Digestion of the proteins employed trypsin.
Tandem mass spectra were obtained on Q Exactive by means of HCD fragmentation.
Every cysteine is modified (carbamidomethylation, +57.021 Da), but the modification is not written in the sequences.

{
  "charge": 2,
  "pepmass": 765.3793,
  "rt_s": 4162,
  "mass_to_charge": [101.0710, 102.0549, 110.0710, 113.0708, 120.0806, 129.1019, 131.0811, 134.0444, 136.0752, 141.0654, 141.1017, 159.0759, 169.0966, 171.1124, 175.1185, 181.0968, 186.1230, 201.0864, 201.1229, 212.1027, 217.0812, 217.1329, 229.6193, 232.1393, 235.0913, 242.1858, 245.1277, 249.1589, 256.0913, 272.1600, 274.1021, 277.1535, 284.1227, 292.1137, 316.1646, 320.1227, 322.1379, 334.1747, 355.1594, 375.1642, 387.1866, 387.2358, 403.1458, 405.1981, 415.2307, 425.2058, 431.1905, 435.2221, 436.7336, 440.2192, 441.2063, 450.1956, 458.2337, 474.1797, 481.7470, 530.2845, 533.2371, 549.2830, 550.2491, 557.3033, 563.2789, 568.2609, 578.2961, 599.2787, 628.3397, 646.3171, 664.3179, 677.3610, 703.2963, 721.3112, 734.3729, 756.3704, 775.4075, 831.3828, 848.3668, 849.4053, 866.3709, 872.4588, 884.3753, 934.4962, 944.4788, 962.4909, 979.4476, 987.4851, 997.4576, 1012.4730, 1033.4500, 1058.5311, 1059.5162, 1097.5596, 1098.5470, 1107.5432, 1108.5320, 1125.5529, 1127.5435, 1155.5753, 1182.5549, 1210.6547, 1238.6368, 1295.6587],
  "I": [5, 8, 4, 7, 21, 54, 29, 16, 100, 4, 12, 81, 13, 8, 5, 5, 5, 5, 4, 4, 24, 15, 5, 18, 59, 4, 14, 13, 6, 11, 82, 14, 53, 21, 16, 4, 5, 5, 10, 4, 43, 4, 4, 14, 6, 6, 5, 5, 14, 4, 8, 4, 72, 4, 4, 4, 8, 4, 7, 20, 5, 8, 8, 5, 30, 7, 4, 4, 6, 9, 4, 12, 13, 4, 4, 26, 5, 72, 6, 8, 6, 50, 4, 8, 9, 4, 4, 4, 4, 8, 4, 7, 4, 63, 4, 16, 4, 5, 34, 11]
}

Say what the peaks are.
y1 134.04
y2 235.09
y3 292.11
y4 405.20
y5 568.26
b2 242.19
b6 530.28
b7 677.36
b8 734.37
b9 849.41
b9++ 425.21
b10 962.49
b10++ 481.75
b11 1125.55
b11++ 563.28
b12 1238.64
b13 1295.66
y2-H2O 217.08
y3-H2O 274.10
y4-H2O 387.19
y5-H2O 550.25
b10-H2O 944.48
b11-H2O 1107.54
b11-NH3 1108.53
a10 934.50
a11 1097.56
precursor-H2O++ 756.37
int(GT-CO) 131.08
int(GT-H2O) 141.07
int(GT) 159.08
int(IG) 171.11
int(IY-CO) 249.16
int(LGT) 272.16
int(IY) 277.15
int(FGD) 320.12
int(YLG) 334.17
int(YLGT) 435.22
imm. F 120.08
imm. Y 136.08

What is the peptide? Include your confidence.
KIGSGSFGDIYLGTD, 99%

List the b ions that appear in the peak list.
b2, b6, b7, b8, b9, b10, b11, b12 and b13.

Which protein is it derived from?
Casein kinase I isoform delta (CSNK1D, P48730), residues 14 to 28.